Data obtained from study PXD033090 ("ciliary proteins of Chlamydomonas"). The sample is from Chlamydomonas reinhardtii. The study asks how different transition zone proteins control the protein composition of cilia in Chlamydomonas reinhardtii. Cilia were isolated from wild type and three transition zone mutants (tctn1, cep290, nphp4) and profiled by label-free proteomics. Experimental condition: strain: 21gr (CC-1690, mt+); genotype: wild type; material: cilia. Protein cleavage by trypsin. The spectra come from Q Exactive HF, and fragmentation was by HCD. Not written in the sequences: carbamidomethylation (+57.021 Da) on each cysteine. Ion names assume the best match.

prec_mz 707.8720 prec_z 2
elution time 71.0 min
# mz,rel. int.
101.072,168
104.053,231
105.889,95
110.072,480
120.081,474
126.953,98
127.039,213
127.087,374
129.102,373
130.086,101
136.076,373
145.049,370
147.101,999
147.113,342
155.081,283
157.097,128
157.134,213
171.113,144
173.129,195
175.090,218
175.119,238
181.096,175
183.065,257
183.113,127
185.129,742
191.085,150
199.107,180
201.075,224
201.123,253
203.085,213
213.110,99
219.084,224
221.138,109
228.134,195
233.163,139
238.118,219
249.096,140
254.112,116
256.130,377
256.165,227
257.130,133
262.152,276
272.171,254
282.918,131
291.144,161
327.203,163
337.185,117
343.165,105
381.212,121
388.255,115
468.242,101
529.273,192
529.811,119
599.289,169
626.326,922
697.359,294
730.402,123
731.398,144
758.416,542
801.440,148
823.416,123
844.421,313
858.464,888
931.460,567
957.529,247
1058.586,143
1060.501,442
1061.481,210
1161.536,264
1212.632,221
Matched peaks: 147.113 is y1 | 388.255 is y3 | 730.402 is y6 | 801.440 is y7 | 858.464 is y8 | 957.529 is y9 | 1058.586 is y10 | 203.085 is b2 | 129.102 is y1-H2O | 130.086 is y1-NH3 | 175.090 is a2 | 101.072 is imm. Q | 104.053 is imm. M
Putative IDs:
* AMGPTVGANVEQLK - high
PTMs: none; Precursor error: +0.6 ppm; Explained intensity: 18%; Bonds covered: 8 of 13; Measured neutral mass: 1413.729 Da; Termini: one end was not made by the enzyme; Order not shown by the fragments: A1-M2, G3-P4, N9-E11, Q12-L13